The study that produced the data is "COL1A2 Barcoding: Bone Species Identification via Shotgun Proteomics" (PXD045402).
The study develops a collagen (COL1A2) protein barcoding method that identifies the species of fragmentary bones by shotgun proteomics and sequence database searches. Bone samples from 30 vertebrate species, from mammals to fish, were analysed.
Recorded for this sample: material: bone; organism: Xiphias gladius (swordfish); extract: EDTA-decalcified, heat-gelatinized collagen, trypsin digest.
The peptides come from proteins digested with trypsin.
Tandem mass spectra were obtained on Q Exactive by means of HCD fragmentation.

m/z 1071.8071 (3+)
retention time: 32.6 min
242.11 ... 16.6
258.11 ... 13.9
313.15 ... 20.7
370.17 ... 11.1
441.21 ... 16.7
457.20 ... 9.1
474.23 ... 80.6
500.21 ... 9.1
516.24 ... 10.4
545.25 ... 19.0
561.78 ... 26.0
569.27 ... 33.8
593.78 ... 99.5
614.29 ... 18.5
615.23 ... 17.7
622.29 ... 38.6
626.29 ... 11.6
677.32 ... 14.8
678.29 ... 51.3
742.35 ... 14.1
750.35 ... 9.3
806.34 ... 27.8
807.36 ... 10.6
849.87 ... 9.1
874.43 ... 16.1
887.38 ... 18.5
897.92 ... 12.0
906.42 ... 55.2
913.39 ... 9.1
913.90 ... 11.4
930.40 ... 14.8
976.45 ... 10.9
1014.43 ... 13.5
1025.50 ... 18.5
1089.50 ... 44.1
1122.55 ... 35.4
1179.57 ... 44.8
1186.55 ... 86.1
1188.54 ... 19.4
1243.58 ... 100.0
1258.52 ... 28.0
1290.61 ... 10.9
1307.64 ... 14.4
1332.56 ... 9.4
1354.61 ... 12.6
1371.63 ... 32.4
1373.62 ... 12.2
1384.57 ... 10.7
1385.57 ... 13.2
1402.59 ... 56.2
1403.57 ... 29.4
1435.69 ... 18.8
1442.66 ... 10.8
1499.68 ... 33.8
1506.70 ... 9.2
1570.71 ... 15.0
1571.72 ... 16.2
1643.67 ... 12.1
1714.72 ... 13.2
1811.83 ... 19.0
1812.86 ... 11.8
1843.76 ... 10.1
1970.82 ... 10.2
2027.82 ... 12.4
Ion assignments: {"y4": 474.23, "y6": 678.29, "y7": 806.34, "y9": 976.45, "y10": 1089.50, "y10++": 545.25, "b3": 258.11, "b23++": 913.90, "y4-NH3": 457.20, "y6-CH4SO": 614.29, "y7-CH4SO": 742.35, "y10-CH4SO": 1025.50}
Sequence: GSP[Oxidation]GSAGNDGAKGEAGAAGAP[Oxidation]GGQGP[Oxidation]P[Oxidation]GLQGM[Oxidation]P[Oxidation]GER (confidence 0.25)
Observed mass: 3212.399 Da